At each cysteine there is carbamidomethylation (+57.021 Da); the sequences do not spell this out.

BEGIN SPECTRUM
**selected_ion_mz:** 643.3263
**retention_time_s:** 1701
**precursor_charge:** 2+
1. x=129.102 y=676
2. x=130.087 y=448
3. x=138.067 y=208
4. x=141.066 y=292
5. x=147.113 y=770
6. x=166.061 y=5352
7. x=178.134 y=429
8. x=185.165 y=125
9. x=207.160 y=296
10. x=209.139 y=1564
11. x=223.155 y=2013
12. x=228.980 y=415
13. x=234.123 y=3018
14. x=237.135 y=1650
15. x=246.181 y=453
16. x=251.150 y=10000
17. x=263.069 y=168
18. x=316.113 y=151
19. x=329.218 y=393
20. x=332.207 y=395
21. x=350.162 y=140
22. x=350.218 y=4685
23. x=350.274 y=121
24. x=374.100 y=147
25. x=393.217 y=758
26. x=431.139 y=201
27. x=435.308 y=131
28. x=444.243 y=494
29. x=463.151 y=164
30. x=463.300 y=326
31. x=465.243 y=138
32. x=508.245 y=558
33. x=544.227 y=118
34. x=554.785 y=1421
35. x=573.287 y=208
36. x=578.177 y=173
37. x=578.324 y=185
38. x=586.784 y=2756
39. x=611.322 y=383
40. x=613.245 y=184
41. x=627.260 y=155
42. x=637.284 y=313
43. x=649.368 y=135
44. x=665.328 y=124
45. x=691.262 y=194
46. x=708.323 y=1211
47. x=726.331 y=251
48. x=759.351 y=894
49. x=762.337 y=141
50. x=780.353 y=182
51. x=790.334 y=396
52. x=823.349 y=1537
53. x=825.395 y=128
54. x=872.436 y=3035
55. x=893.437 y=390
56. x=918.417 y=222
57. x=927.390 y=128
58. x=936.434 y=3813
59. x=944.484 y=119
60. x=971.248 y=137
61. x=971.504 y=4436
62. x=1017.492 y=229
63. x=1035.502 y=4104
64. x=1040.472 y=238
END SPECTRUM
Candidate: none found

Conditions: Sample conditions: organism: Metallosphaera javensis and Candidatus Micrarchaeota ARM-1; material: whole cells; treatment: co-culture with symbiont ARM-1. The peptides result from digestion with trypsin. MS2 spectra: HCD, acquired on Orbitrap Exploris 480.